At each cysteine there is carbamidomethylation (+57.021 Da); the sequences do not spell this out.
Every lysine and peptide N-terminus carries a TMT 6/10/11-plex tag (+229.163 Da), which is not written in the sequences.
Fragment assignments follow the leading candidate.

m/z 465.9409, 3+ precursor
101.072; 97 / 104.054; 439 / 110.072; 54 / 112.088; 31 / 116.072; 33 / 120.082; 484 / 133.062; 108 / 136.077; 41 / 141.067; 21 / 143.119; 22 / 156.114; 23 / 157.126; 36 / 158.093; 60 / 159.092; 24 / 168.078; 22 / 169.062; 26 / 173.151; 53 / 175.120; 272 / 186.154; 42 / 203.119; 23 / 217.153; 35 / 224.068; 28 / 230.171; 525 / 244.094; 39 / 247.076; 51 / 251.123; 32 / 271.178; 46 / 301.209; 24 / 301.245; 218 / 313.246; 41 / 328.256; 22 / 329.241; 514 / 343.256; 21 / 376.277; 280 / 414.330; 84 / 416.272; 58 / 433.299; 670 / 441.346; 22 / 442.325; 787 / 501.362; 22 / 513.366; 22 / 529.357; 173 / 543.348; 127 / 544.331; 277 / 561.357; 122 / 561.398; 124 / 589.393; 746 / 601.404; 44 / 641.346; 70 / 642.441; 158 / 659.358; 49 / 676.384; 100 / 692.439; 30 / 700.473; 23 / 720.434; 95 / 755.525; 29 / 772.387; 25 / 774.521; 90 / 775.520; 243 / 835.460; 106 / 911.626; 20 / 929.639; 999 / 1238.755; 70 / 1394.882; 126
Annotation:
* 101.072 = Imm-Q
* 104.054 = Imm-M
* 120.082 = Imm-F
* 217.153 = y2^2
* 230.171 = cleaved tag
* 244.094 = internal DQ
* 247.076 = internal MD
* 301.245 = a1
* 329.241 = b1
* 376.277 = y1
* 414.330 = a2
* 416.272 = y2-17
* 433.299 = y2
* 442.325 = b2
* 543.348 = y3-18
* 544.331 = y3-17
* 561.357 = y3
* 561.398 = a3
* 589.393 = b3
* 659.358 = y4-17
* 676.384 = y4
* 692.439 = a4
* 720.434 = b4
* 835.460 = b5
Ranked matches:
- VIFMDQGK (very strong)
Formula: C58[13C]8H108N12[15N]2O16S; Error: +0.8 ppm; Backbone bonds with an ion: 7 of 7; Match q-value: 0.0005; From protein: ABC-type transporter, ATPase component: PAAT family (H16_A0475, Q0KEE6); Organism: Cupriavidus necator; Measured neutral mass: 1394.801 Da; Order taken from the database: none

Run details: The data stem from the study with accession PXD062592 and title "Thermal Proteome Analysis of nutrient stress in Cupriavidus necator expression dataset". Species: Cupriavidus necator H16. Proteolysis was carried out with trypsin. Instrument of acquisition: Q Exactive. Peaks come from MaxQuant's processed lists, in which most multiply charged fragments are given as 1+.